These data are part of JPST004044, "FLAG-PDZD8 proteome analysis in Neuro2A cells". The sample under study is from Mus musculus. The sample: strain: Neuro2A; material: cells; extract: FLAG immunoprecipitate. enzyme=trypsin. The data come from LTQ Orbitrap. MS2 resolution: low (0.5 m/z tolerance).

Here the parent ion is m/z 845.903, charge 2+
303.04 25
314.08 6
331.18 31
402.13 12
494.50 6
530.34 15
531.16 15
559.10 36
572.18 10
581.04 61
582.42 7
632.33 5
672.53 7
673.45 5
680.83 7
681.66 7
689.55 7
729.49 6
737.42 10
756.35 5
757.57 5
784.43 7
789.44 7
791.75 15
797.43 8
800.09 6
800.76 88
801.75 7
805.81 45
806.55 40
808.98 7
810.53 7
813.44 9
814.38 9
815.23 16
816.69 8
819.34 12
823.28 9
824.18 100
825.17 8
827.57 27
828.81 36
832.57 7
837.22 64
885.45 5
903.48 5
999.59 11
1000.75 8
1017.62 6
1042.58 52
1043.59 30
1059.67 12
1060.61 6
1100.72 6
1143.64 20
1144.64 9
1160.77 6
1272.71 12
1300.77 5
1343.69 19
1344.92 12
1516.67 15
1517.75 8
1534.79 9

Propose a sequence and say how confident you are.
(+57.02)-C(+57.02)LAETPLC(+57.02)GATERR (90%)

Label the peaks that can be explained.
331.18: y2 | 689.55: y6 | 1059.67: y9 | 530.34: y9^2+ | 581.04: y10^2+ | 680.83: y12^2+ | 737.42: y13^2+ | 402.13: b3 | 531.16: b4 | 1516.67: b13 | 1143.64: y10-17 | 1343.69: y12-17 | 303.04: a2 | 837.22: precursor-18^2+ | 1060.61: y9 13C | 1144.64: y10-17 13C | 1517.75: b13 13C

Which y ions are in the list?
y2, y6, y9, y10, y12 and y13.